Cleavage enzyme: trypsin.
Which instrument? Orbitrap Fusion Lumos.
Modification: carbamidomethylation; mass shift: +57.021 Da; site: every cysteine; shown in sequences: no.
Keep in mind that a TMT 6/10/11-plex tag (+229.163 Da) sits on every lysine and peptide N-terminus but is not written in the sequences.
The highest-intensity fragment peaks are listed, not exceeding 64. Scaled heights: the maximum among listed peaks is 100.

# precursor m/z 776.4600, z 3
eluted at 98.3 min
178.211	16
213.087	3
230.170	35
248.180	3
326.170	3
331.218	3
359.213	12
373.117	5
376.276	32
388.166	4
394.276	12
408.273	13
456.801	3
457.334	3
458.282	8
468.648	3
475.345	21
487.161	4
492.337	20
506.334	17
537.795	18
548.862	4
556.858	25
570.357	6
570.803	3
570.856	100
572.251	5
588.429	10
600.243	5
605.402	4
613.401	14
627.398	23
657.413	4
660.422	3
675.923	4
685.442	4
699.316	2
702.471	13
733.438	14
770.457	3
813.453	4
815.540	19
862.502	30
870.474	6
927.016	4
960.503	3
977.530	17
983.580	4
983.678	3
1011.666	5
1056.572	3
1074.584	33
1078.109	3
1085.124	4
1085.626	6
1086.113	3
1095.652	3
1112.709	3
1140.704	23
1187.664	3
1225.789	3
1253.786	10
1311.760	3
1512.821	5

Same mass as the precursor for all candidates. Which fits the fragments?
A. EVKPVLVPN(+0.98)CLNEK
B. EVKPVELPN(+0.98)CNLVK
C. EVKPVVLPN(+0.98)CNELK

The answer is B. b and y ions matched to peaks: 9 for A, 26 for B and 9 for C.

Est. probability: 99%
Marked peaks:
- y1 +K, 376.28
- y2 +V, 475.35
- y3 +L, 588.43
- y4 +N, 702.47
- y5 +C, 862.50
- y6 +N(+0.98), 977.53
- y7 +P, 1074.58
- y7++, 537.80
- y8 +L, 1187.66
- y11 +PVE, 1512.82
- b1 +E, 359.21
- b2 +V, 458.28
- b3 +K, 815.54
- b3++, 408.27
- b4++ +P, 456.80
- b5 +V, 1011.67
- b5++, 506.33
- b6 +E, 1140.70
- b6++, 570.86
- b7 +L, 1253.79
- b7++, 627.40
- b8++ +P, 675.92
- b9++ +N(+0.98), 733.44
- b10++ +C, 813.45
- b11++ +N, 870.47
- b12++ +L, 927.02
- y2-H2O, 457.33
- y4-NH3, 685.44
- y6-NH3, 960.50
- a1, 331.22
- a6, 1112.71
- a7, 1225.79
- p-H2O+++, 770.46
- PN(+0.98) internal, 213.09
- PVE internal, 326.17
- PN(+0.98)C internal, 373.12
- CNL internal, 388.17
- PN(+0.98)CN internal, 487.16
- PN(+0.98)CNL internal, 600.24
- PN(+0.98)CNLV internal, 699.32
- tag ion, 230.17